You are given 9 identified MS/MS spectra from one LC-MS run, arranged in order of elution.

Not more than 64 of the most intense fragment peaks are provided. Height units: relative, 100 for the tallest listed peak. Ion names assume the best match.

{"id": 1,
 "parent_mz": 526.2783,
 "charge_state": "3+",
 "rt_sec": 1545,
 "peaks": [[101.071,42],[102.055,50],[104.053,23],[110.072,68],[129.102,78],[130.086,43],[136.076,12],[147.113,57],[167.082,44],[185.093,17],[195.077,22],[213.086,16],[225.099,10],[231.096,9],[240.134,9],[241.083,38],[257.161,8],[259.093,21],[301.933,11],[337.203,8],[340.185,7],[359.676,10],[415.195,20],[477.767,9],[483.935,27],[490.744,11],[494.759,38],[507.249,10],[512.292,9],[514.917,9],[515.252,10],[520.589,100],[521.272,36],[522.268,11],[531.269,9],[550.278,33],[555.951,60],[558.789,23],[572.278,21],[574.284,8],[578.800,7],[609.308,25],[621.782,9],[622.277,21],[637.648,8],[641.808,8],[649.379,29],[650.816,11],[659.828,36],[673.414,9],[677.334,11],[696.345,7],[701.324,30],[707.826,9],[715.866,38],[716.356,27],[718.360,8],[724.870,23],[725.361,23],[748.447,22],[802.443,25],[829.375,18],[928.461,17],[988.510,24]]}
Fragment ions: y1 (147.113), y5 (649.379), y6 (748.447), b5 (572.278), b6 (701.324), b7 (829.375), b7^2 (415.195), b8 (928.461), b12^2 (715.866), y1-H2O (129.102), y1-NH3 (130.086), y2-H2O (257.161), y8-NH3 (988.510), y8-NH3^2 (494.759), y9-H2O^2 (558.789), Q immonium (101.071), E immonium (102.055)
Interpretation: SQRAEEQVARFQK
Reliability: high, 90%
Modifications: none | Elemental formula: C66H109N23O22 | Precursor mass error: +0.8 ppm | Explained intensity: 37%

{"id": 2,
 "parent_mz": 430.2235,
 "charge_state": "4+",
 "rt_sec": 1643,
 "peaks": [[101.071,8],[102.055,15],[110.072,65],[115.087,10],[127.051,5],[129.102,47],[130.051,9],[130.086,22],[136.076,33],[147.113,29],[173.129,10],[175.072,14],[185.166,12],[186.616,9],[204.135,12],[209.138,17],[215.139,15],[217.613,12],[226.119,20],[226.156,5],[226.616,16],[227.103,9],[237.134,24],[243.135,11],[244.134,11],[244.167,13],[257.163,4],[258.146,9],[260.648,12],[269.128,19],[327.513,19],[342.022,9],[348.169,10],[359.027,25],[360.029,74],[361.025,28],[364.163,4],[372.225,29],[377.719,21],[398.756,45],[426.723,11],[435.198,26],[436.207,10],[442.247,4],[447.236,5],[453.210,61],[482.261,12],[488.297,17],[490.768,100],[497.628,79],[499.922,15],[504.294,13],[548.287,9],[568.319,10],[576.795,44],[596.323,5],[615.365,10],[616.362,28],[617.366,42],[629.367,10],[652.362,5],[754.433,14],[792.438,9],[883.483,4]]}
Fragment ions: y1 (147.113), y4 (504.294), y5 (617.366), y6 (754.433), y6^2 (377.719), y7 (883.483), y7^2 (442.247), y8^2 (490.768), y8^3 (327.513), y9^2 (548.287), y10^2 (576.795), b2 (237.134), b4 (453.210), y1-H2O (129.102), y1-NH3 (130.086), y2-NH3 (244.134), y8-NH3^2 (482.261), b3-H2O (348.169), b4-H2O (435.198), a2 (209.138), int(PE) (227.103), int(SIG) (258.146), int(PEH) (364.163), E immonium (102.055), H immonium (110.072)
Interpretation: HVESIGDPEHISRNK
Reliability: very high, 99%
Modifications: none | Elemental formula: C72H116N24O25 | Precursor mass error: +6.1 ppm | Explained intensity: 48%

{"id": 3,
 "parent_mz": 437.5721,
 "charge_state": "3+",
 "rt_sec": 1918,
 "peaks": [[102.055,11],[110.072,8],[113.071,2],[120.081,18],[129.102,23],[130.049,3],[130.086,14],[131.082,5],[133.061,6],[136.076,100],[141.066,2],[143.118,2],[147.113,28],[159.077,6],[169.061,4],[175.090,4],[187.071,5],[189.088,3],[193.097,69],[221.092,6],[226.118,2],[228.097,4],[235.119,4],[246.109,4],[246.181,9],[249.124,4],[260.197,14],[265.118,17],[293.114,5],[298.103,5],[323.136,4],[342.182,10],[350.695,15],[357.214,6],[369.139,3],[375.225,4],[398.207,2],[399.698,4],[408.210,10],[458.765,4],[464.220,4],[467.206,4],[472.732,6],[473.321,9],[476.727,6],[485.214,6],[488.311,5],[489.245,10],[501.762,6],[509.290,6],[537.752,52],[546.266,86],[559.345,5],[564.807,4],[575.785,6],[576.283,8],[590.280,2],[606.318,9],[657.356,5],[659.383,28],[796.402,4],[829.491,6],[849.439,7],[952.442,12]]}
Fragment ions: y1 (147.113), y2 (260.197), y3 (375.225), y4 (488.311), y11^2 (606.318), y1-H2O (129.102), y1-NH3 (130.086), y3-H2O (357.214), a2 (175.090), H immonium (110.072)
Interpretation: VCGHRGNVLDIK
Reliability: high, 90%
Modifications: none | Elemental formula: C55H95N19O16S | Precursor mass error: +1.5 ppm | Explained intensity: 16%

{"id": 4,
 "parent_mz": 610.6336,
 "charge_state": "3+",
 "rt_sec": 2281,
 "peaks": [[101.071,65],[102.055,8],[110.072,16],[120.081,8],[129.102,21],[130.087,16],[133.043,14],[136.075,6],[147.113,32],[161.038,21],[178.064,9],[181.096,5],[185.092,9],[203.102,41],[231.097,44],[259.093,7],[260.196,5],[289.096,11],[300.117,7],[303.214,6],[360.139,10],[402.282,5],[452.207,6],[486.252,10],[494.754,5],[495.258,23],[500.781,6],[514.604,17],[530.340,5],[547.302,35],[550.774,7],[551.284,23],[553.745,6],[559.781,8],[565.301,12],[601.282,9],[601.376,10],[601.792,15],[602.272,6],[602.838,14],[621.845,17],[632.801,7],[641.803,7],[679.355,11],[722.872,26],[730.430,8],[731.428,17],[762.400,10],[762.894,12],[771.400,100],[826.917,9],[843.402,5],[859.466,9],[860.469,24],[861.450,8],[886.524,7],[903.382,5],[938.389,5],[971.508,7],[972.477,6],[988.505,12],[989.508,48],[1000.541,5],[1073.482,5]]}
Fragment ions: y1 (147.113), y2 (260.196), y9 (1000.541), y9^2 (500.781), y10^2 (565.301), y11^2 (621.845), y12^2 (679.355), y13^2 (722.872), y14^2 (771.400), y14^3 (514.604), b2 (161.038), b3 (289.096), y1-H2O (129.102), y1-NH3 (130.087), y14-H2O^2 (762.400), y14-NH3^2 (762.894), y15-NH3^2 (826.917), a2 (133.043), int(PSD) (300.117), Q immonium (101.071), E immonium (102.055)
Interpretation: GCQPSDIENPRGSQTIK
Reliability: very high, 99%
Modifications: none | Elemental formula: C74H124N24O28S | Precursor mass error: +2.8 ppm | Explained intensity: 45%

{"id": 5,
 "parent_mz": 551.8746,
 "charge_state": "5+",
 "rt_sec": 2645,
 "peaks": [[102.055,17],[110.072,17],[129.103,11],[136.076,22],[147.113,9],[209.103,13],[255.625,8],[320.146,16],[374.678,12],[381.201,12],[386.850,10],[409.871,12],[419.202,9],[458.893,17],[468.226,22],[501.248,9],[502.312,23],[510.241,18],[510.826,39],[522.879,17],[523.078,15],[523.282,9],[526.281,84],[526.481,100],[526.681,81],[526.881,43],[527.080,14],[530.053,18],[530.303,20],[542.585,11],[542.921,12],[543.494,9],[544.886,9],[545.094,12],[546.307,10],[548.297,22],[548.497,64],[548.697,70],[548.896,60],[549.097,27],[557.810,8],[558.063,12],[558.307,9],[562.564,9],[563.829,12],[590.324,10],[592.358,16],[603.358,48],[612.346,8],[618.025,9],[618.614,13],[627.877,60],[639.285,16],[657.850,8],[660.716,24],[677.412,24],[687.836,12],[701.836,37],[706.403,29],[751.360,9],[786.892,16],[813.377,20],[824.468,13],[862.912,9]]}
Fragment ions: y1 (147.113), y5 (502.312), y6 (603.358), b2 (209.103), b14^2 (813.377), b14^3 (542.585), b15^2 (862.912), y1-H2O (129.103), E immonium (102.055), H immonium (110.072), Y immonium (136.076), b14^3 M+1 (542.921)
Interpretation: AHTVPAHQDRAYDYVECPVTGARAK
Reliability: high, 90%
Modifications: none | Elemental formula: C119H183N37O37S | Precursor mass error: +2.5 ppm | Explained intensity: 15%

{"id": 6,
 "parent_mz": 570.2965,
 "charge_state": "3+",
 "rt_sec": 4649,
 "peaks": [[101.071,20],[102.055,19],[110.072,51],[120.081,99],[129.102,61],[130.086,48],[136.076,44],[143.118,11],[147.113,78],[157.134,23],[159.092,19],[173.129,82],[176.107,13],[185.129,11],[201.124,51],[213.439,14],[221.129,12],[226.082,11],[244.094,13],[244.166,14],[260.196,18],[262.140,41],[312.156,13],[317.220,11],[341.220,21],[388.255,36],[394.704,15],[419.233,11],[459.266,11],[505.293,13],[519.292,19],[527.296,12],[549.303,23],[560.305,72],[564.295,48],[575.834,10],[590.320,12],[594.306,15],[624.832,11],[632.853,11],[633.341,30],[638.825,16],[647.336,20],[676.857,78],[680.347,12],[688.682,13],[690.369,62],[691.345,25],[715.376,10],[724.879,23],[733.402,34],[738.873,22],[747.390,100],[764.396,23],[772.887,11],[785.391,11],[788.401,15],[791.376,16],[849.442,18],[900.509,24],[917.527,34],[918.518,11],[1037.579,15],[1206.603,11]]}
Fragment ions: y1 (147.113), y2 (262.140), y10^2 (633.341), y11^2 (676.857), y12^2 (733.402), b2 (244.094), y1-H2O (129.102), y1-NH3 (130.086), y10-NH3^2 (624.832), y12-NH3^2 (724.879), b2-H2O (226.082), b10-H2O^2 (594.306), b12-H2O^2 (715.376), b13-H2O^2 (772.887), a1 (101.071), prec-H2O^3 (564.295), E immonium (102.055), Y immonium (136.076)
Interpretation: QDISSLRYELLEDK
Reliability: high, 90%
Modifications: none | Elemental formula: C74H121N19O27 | Precursor mass error: -0.2 ppm | Explained intensity: 34%

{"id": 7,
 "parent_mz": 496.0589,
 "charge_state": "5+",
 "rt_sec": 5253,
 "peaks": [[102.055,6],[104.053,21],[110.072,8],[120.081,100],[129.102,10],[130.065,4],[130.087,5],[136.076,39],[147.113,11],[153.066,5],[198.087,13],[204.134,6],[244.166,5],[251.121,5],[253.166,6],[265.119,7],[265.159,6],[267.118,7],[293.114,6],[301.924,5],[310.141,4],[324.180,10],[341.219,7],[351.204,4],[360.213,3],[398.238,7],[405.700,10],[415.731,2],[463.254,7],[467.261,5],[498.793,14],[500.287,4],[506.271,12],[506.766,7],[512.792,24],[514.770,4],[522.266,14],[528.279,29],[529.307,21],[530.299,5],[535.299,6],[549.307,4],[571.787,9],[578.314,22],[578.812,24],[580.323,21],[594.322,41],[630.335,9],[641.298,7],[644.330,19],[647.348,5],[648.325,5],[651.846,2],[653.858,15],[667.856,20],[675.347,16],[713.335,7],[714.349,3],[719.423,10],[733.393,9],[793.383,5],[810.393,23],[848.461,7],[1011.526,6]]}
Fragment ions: y1 (147.113), y2 (244.166), y3 (341.219), y4 (398.238), y5 (535.299), y7 (719.423), y7^2 (360.213), y8 (848.461), y9 (1011.526), y9^2 (506.271), y10^2 (571.787), b8^2 (463.254), b9^2 (512.792), b10^2 (594.322), b11^2 (667.856), y1-H2O (129.102), y1-NH3 (130.087), y8-H2O^2 (415.731), b2-NH3 (253.166), b5-NH3 (580.323), int(YE-CO) (265.119), int(YE) (293.114), E immonium (102.055), M immonium (104.053), H immonium (110.072), F immonium (120.081), Y immonium (136.076)
Interpretation: IRPMVRDGVYFMYEALHGPPK
Reliability: very high, 99%
Modifications: none | Elemental formula: C114H174N30O28S2 | Precursor mass error: +1.0 ppm | Explained intensity: 53%

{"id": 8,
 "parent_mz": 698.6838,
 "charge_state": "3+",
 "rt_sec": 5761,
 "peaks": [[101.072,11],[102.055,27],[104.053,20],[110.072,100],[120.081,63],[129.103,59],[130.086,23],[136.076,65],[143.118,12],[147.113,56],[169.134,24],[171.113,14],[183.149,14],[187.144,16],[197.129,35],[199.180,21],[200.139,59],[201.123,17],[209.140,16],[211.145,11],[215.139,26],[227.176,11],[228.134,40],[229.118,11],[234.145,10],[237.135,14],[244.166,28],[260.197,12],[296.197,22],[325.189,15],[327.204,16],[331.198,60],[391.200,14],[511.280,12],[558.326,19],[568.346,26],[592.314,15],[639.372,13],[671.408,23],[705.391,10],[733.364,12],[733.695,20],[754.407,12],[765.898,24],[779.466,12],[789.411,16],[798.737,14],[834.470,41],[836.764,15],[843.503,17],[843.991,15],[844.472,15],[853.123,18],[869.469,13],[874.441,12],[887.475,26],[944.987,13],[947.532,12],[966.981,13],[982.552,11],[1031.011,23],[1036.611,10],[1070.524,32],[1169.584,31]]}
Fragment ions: y1 (147.113), y2 (234.145), y3 (331.198), y5 (558.326), y6 (671.408), y7 (834.470), b2 (215.139), y1-H2O (129.103), y1-NH3 (130.086), y6-H2O^2 (327.204), b2-H2O (197.129), b3-H2O (296.197), a2 (187.144), int(NIP) (325.189), int(YLN) (391.200), M immonium (104.053), Y immonium (136.076)
Interpretation: LTVPDDM[Oxidation]AANCIYLNIPSK
Reliability: high, 90%
Modifications: oxidation on M7 | Elemental formula: C91H148N22O30S2 | Precursor mass error: +5.8 ppm | Explained intensity: 35%

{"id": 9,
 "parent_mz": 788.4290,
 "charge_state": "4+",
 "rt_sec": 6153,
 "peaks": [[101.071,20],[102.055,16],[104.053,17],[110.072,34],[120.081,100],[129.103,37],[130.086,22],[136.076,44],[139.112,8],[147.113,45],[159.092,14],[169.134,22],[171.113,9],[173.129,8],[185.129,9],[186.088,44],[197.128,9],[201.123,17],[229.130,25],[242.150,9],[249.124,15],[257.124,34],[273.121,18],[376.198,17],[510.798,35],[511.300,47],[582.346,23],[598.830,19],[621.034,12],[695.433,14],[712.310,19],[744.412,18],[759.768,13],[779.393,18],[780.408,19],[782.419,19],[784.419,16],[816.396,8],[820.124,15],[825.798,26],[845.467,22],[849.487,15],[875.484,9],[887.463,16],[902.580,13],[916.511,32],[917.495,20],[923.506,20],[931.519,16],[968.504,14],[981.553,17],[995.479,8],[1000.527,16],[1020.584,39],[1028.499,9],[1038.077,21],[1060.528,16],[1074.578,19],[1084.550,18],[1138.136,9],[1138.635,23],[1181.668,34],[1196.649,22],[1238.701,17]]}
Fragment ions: y1 (147.113), y5 (582.346), y6 (695.433), y11 (1196.649), y11^2 (598.830), y17^2 (931.519), y19^2 (1038.077), y21^2 (1138.136), y22^2 (1181.668), y23^3 (825.798), y24^3 (849.487), y26^3 (916.511), b3 (186.088), b4 (257.124), y1-H2O (129.103), y1-NH3 (130.086), a2 (101.071), a4 (229.130), int(SNA) (273.121), E immonium (102.055), H immonium (110.072), F immonium (120.081), y21^2 M+1 (1138.635)
Interpretation: AGGAFSNALSSLNVLRPGEIPDAAFIHAARK
Reliability: high, 90%
Modifications: none | Elemental formula: C140H224N42O41 | Precursor mass error: +4.3 ppm | Explained intensity: 48%

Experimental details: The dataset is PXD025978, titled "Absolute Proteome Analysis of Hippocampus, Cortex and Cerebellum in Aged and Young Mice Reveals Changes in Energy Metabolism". The sample is from Mus musculus. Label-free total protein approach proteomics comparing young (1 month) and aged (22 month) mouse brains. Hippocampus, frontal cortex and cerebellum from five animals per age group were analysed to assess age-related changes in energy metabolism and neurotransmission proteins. The sample: strain: C57BL/10J; extract: SDS lysate, MED FASP LysC and trypsin digest. enzyme=trypsin. Data were collected with HCD fragmentation on Q Exactive HF.